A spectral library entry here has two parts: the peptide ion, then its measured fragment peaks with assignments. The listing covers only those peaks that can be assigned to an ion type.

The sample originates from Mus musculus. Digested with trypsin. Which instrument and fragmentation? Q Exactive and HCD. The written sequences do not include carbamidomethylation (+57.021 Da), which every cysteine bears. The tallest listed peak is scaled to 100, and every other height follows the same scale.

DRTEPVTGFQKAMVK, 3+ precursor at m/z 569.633
1131.545 [8] b10, 1009.547 [18] y9, 1003.475 [8] b9, 975.489 [9] a9, 908.498 [16] y8
856.412 [21] b8, 704.409 [10] y6, 698.343 [36] b6, 680.335 [14] b6-H2O, 670.349 [26] a6
656.834 [19] b12-H2O^2+, 599.277 [25] b5, 576.352 [16] y5, 502.224 [100] b4, 448.257 [14] y4
300.142 [12] b5^2+, 246.180 [10] y2, 147.112 [32] y1, 130.086 [32] y1-NH3, 129.102 [44] y1-H2O
120.080 [45] Imm-F
Est. probability: 0.99

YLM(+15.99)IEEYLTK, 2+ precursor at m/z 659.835
1042.514 [23] y8, 978.514 [26] y8-CH4SO, 895.477 [33] y7, 782.393 [20] y6, 653.351 [13] y5
524.309 [12] y4, 519.212 [6] internal M(+15.99)IEE, 424.190 [15] b3, 422.156 [7] internal EEY, 361.245 [9] y3
360.190 [9] b3-CH4SO, 277.154 [20] b2, 261.127 [9] internal LM(+15.99), 249.159 [75] a2, 248.160 [17] y2
233.132 [14] internal LM(+15.99)-CO, 147.113 [14] y1, 136.076 [100] Imm-Y, 130.086 [6] y1-NH3, 129.102 [11] y1-H2O
Est. probability: 0.99